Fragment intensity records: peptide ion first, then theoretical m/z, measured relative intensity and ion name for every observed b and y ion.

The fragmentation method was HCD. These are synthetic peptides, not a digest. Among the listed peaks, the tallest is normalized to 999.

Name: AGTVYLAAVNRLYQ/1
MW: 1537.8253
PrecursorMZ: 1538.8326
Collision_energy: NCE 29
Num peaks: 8
676.366 390 b(7)
693.368 213 y(5)
747.404 478 b(8)
846.472 345 b(9)
1116.616 560 b(11)
1229.700 322 b(12)
1392.763 999 b(13)
1410.774 819 y(12)

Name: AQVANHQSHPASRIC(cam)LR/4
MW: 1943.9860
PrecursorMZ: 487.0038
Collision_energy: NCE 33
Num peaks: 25
175.119 186 y(1)
200.103 564 b(2)
299.171 65 b(3)
324.852 94 y(8)+++
370.208 12 b(4)
402.729 44 y(6)++
438.248 73 y(7)++
442.235 14 y(11)+++
448.234 20 y(3)
462.232 15 b(13)+++
486.774 999 y(8)++
487.921 455 y(12)+++
525.936 241 y(13)+++
549.615 300 y(14)+++
553.271 99 b(15)+++
555.303 217 y(9)++
561.318 46 y(4)
582.637 504 y(15)+++
598.819 758 y(10)++
621.310 16 b(6)
662.849 811 y(11)++
731.378 306 y(12)++
788.400 186 y(13)++
823.918 93 y(14)++
829.402 46 b(15)++

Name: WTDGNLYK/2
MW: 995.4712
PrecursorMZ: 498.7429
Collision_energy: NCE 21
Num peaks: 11
147.113 128 y(1)
288.134 295 b(2)
310.176 201 y(2)
403.161 15 b(3)
405.703 3 y(7)++
423.260 58 y(3)
537.303 11 y(4)
594.325 150 y(5)
687.310 19 b(6)
709.352 999 y(6)
810.399 721 y(7)

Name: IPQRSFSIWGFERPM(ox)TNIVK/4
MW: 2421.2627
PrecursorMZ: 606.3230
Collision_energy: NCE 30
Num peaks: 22
147.113 216 y(1)
211.144 48 b(2)
246.181 110 y(2)
408.722 135 b(7)++
465.264 32 b(8)++
487.776 60 y(8)++
498.590 55 y(12)+++
552.298 25 y(9)++
558.303 31 b(9)++
625.832 105 y(10)++
654.342 691 y(11)++
695.363 51 y(17)+++
726.370 46 b(18)+++
738.049 143 y(18)+++
747.382 710 y(12)++
770.400 999 y(19)+++
803.924 69 y(13)++
816.436 363 b(7)
818.444 60 y(7)
847.440 45 y(14)++
929.520 176 b(8)
1032.510 77 b(17)++

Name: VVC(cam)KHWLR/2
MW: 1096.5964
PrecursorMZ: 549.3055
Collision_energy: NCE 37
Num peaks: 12
175.119 942 y(1)
199.144 168 b(2)
288.203 186 y(2)
306.174 151 y(4)++
450.237 544 y(6)++
474.282 373 y(3)
499.771 280 y(7)++
611.341 999 y(4)
739.436 364 y(5)
899.467 855 y(6)
923.492 127 b(7)
998.535 270 y(7)

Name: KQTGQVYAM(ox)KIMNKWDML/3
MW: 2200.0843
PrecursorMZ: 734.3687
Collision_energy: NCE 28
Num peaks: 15
132.102 999 y(1)
257.161 780 b(2)
263.142 855 y(2)
358.208 371 b(3)
632.840 674 b(11)++
642.357 974 b(6)
663.324 444 y(10)++
692.344 435 y(5)
698.360 442 b(12)++
698.843 446 y(11)++
805.420 637 b(7)
806.387 745 y(6)
876.457 734 b(8)
937.427 718 y(7)
1050.511 552 y(8)

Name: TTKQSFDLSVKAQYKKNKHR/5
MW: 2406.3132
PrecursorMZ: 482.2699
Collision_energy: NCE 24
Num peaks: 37
156.593 6 y(2)++
175.119 25 y(1)
203.103 75 b(2)
230.132 2 b(4)++
273.648 19 b(5)++
277.662 6 y(4)++
312.178 17 y(2)
331.198 11 b(3)
341.709 26 y(5)++
347.182 40 b(6)++
391.560 16 y(9)+++
404.695 123 b(7)++
405.756 6 y(6)++
434.258 51 y(10)+++
436.238 3 b(12)+++
440.273 7 y(3)
459.256 21 b(4)
461.237 19 b(8)++
467.281 125 y(11)+++
487.288 13 y(7)++
496.292 826 y(12)+++
504.753 4 b(9)++
533.986 600 y(13)+++
546.288 83 b(5)
551.317 15 y(8)++
554.316 26 y(4)
572.329 999 y(14)+++
586.836 66 y(9)++
621.351 66 y(15)+++
650.362 37 y(16)+++
650.883 64 y(10)++
682.411 12 y(5)
693.048 27 y(17)+++
700.418 14 y(11)++
743.934 44 y(12)++
808.384 77 b(7)
857.989 3 y(14)++

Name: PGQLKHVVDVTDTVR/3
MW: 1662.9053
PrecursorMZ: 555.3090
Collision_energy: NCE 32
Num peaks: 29
155.081 420 b(2)
175.119 437 y(1)
274.187 46 y(2)
283.140 469 b(3)
331.193 244 b(6)++
345.693 38 y(6)++
375.235 428 y(3)
380.727 836 b(7)++
396.224 166 b(4)
430.261 569 b(8)++
487.775 579 b(9)++
490.262 350 y(4)
502.275 30 y(9)++
524.319 111 b(5)
537.309 208 b(10)++
570.804 256 y(10)++
587.833 50 b(11)++
591.310 720 y(5)
634.852 120 y(11)++
645.346 87 b(12)++
661.378 100 b(6)
690.378 440 y(6)
691.394 265 y(12)++
760.446 129 b(7)
783.934 479 y(14)++
805.405 999 y(7)
904.473 665 y(8)
1003.542 163 y(9)
1140.601 82 y(10)

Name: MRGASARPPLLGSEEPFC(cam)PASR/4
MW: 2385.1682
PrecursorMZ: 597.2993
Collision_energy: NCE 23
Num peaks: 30
175.119 7 y(1)
215.624 61 y(4)++
262.151 27 y(2)
295.639 67 y(5)++
333.188 9 y(3)
365.693 8 b(7)++
369.174 6 y(6)++
417.700 480 y(7)++
430.241 416 y(4)
432.240 13 b(13)+++
475.254 8 b(14)+++
482.221 19 y(8)++
518.268 41 b(15)+++
519.287 36 b(10)++
550.619 55 b(16)+++
574.277 3 b(6)
575.829 71 b(11)++
590.271 241 y(5)
599.642 23 b(17)+++
604.340 77 b(12)++
647.856 92 b(13)++
652.985 17 b(18)+++
712.377 287 b(14)++
737.340 70 y(6)
776.899 999 b(15)++
825.425 12 b(16)++
834.393 202 y(7)
898.959 197 b(17)++
963.435 11 y(8)
978.975 27 b(18)++

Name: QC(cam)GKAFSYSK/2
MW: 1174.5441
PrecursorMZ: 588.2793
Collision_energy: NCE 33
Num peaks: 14
147.113 999 y(1)
234.145 990 y(2)
289.096 193 b(2)
397.208 244 y(3)
444.235 102 y(8)++
474.213 54 b(4)
484.240 462 y(4)
515.227 141 b(9)++
524.250 393 y(9)++
631.309 408 y(5)
702.346 614 y(6)
830.441 156 y(7)
887.462 613 y(8)
1047.493 195 y(9)

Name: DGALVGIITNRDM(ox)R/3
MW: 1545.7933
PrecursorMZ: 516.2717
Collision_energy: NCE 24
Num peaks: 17
173.056 136 b(2)
175.119 4 y(1)
244.093 365 b(3)
322.154 75 y(2)
354.166 5 y(5)++
357.177 189 b(4)
404.690 10 y(6)++
456.245 69 b(5)
461.232 49 y(7)++
513.267 10 b(6)
517.774 53 y(8)++
546.285 999 y(9)++
595.819 911 y(10)++
626.351 6 b(7)
652.361 483 y(11)++
687.880 81 y(12)++
716.390 10 y(13)++

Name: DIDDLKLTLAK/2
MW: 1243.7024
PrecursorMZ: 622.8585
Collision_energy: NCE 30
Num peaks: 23
147.113 453 y(1)
218.150 383 y(2)
229.118 512 b(2)
331.234 110 y(3)
344.145 203 b(3)
393.776 121 y(7)++
432.282 196 y(4)
451.289 183 y(8)++
457.745 12 b(8)++
459.172 381 b(4)
508.803 613 y(9)++
545.366 321 y(5)
565.345 346 y(10)++
572.256 122 b(5)
673.461 416 y(6)
700.351 32 b(6)
786.545 258 y(7)
813.435 94 b(7)
901.572 262 y(8)
914.483 122 b(8)
1016.599 999 y(9)
1027.567 83 b(9)
1098.604 72 b(10)

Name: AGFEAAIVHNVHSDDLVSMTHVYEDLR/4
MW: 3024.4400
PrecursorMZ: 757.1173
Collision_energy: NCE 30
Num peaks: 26
175.119 62 y(1)
276.134 87 b(3)
288.203 999 y(2)
405.177 189 b(4)
445.226 40 b(13)+++
466.235 48 y(7)++
476.214 63 b(5)
516.759 59 y(8)++
675.330 51 y(11)++
695.336 291 y(5)
756.355 159 y(19)+++
789.378 157 y(20)+++
789.385 157 y(13)++
794.404 204 y(6)
827.073 85 y(21)+++
850.752 189 y(22)+++
874.431 275 y(23)+++
875.080 264 b(24)+++
890.415 157 y(15)++
917.445 57 y(24)+++
931.463 68 y(7)
958.944 146 y(16)++
1008.478 61 y(17)++
1032.511 75 y(8)
1134.029 64 y(19)++
1250.583 66 y(10)

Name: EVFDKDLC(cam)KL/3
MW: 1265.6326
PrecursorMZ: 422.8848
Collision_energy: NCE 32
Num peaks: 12
132.102 999 y(1)
229.118 176 b(2)
260.197 522 y(2)
388.720 415 y(6)++
420.228 556 y(3)
446.234 529 y(7)++
519.768 462 y(8)++
533.312 180 y(4)
619.309 184 b(5)
648.339 492 y(5)
776.433 233 y(6)
891.460 230 y(7)